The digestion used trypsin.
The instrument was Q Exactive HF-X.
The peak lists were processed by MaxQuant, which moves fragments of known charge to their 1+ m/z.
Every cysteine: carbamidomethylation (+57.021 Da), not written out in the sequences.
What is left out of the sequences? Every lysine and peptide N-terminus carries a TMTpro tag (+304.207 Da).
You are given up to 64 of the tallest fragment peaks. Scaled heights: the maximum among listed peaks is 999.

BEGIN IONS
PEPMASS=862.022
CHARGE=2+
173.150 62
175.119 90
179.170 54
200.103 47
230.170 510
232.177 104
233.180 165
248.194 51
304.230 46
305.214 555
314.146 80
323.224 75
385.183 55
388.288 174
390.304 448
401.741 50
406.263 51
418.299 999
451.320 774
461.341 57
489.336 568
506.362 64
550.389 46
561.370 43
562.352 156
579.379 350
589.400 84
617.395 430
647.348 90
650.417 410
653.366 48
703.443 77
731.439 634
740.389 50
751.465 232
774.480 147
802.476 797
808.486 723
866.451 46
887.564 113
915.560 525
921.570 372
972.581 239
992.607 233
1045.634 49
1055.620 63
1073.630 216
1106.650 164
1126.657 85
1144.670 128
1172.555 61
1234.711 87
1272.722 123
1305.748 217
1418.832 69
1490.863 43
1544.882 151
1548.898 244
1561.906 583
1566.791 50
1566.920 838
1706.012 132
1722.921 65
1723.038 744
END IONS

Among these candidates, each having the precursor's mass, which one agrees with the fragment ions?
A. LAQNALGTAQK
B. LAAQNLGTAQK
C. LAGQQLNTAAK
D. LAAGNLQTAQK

Candidate A, LAQNALGTAQK. Match counts for b and y ions: 20 for A, 17 for B, 11 for C and 17 for D.

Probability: 0.99
Marked peaks:
200.103  int. AQ
305.214  whole tag
314.146  int. AQN
385.183  int. AQNA
390.304  a1
418.299  b1
451.320  y1
461.341  a2
489.336  b2
561.370  y2-H2O
562.352  y2-NH3
579.379  y2
589.400  a3
617.395  b3
650.417  y3
703.443  a4
731.439  b4
751.465  y4
774.480  a5
802.476  b5
808.486  y5
887.564  a6
915.560  b6
921.570  y6
972.581  b7
992.607  y7
1045.634  a8
1055.620  b8-H2O
1073.630  b8
1106.650  y8
1126.657  b9-H2O
1144.670  b9
1234.711  y9
1272.722  b10
1305.748  y10
1723.038  precursor